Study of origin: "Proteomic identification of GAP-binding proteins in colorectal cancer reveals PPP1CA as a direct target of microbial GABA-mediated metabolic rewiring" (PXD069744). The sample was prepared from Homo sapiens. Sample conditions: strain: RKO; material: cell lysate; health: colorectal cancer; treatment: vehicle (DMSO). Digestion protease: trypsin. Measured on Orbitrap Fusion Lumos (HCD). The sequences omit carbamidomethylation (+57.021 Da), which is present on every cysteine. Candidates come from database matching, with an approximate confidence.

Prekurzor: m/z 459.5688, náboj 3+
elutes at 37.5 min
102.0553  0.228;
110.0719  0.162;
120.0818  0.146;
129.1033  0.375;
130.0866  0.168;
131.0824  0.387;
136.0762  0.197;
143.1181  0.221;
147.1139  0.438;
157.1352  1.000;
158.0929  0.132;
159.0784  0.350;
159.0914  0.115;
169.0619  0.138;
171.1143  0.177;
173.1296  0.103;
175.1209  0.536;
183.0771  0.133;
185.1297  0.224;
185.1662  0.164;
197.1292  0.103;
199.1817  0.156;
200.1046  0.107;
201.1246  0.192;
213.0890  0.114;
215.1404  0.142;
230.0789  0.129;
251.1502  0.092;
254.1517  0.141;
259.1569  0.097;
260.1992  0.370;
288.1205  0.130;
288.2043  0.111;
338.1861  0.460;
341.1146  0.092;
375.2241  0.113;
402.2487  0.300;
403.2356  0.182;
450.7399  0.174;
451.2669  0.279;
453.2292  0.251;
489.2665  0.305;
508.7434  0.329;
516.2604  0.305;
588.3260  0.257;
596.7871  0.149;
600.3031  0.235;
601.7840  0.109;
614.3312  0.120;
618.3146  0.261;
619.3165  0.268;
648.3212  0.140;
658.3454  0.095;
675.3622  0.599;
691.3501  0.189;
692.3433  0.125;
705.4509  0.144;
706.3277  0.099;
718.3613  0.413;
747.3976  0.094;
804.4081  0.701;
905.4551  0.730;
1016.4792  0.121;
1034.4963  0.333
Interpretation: ALSAETESHIYR
Conf.: confident
PTMs: none | Formula: C59H93N17O21 | Theoretical neutral mass: 1375.6732 Da | Error: +8.3 ppm | Cleavages seen: 9 of 11 | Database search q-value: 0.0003 | Neutral mass: 1375.685 Da | Order taken from the database: A1-L2, S3-A4
Matched peaks: [(175.12, "y1"), (338.19, "y2"), (451.27, "y3"), (588.33, "y4"), (675.36, "y5"), (804.41, "y6"), (905.46, "y7"), (453.23, "y7++"), (1034.50, "y8"), (596.79, "y10++"), (185.13, "b2"), (601.78, "b11++"), (158.09, "y1-NH3"), (658.35, "y5-NH3"), (1016.48, "y8-H2O"), (508.74, "y8-H2O++"), (254.15, "b3-H2O"), (157.14, "a2"), (131.08, "SA-CO internal"), (159.08, "SA internal"), (173.13, "LS-CO internal"), (201.12, "LS internal"), (251.15, "HI internal"), (288.12, "SAE internal"), (102.06, "immonium E"), (110.07, "immonium H"), (136.08, "immonium Y")]